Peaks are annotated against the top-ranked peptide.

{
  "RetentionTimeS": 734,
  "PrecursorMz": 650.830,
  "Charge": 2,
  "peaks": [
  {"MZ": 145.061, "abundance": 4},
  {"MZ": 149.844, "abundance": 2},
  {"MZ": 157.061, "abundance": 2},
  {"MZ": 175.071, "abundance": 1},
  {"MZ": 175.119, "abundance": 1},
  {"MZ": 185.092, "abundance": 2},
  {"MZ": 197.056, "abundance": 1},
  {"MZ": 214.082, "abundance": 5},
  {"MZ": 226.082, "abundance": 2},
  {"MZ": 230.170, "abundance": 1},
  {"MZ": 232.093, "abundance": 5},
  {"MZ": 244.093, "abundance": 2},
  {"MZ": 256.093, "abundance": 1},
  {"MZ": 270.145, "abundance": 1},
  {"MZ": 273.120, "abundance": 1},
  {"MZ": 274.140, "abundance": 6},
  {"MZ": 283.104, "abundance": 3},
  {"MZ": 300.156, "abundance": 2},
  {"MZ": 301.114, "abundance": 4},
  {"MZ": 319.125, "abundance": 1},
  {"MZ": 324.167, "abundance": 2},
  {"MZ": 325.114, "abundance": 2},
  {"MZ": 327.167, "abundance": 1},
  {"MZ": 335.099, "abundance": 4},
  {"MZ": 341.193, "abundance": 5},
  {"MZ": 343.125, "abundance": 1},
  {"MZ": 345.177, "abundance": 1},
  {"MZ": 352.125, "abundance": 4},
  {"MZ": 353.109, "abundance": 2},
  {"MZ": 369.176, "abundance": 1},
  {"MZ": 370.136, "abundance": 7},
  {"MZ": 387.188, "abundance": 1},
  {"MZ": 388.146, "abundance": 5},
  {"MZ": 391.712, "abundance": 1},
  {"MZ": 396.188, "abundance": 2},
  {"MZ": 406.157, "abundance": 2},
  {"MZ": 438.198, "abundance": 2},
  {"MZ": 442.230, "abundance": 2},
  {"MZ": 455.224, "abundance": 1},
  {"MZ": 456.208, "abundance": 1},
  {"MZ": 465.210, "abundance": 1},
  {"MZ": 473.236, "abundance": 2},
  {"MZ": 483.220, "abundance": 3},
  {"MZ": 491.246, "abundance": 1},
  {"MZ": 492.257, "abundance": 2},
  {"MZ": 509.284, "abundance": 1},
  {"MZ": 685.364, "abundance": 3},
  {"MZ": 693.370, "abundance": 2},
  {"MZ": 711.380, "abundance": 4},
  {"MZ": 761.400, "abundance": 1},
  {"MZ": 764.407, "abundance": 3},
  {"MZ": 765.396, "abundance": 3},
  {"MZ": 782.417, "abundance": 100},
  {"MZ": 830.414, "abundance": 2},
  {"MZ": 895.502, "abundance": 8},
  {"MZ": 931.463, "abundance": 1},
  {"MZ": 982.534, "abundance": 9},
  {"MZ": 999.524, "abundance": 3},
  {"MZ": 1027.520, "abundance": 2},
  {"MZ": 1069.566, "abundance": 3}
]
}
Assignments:
ion	m/z
y8	782.417
y10	982.534
y9	895.502
y3	274.140
b5-H2O	388.146
b3-H2O	214.082
internal PSR	341.193
b3	232.093
b4-H2O	301.114
b2	145.061
y11	1069.566
y8-H2O	764.407
a11	999.524
y7	685.364
y8-NH3	765.396
internal SS-H2O	157.061
y5	442.230
b11	1027.520
internal PS	185.092
b5	406.157
internal PSRPA	509.284
y8 2+	391.712
y4	345.177
b4	319.125
y4-H2O	327.167
internal SS	175.071
Leading candidate: SGSSSIPSRPAPSA
Certainty: near certain
Mods: none | Theoretical neutral mass: 1299.6419 Da | Backbone bonds with an ion: 9 of 13 | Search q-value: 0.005 | Protein match: UDP-galactopyranose mutase-like protein (CTHT_0002740, G0RZF1) | Protein positions: 502-515 | Protein's organism: Chaetomium thermophilum

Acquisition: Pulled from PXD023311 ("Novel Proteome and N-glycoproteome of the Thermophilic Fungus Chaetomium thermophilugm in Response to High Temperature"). The specimen is from Thermochaetoides thermophila. Enzyme used for proteolysis: trypsin. Which instrument and fragmentation? Q Exactive Plus and HCD.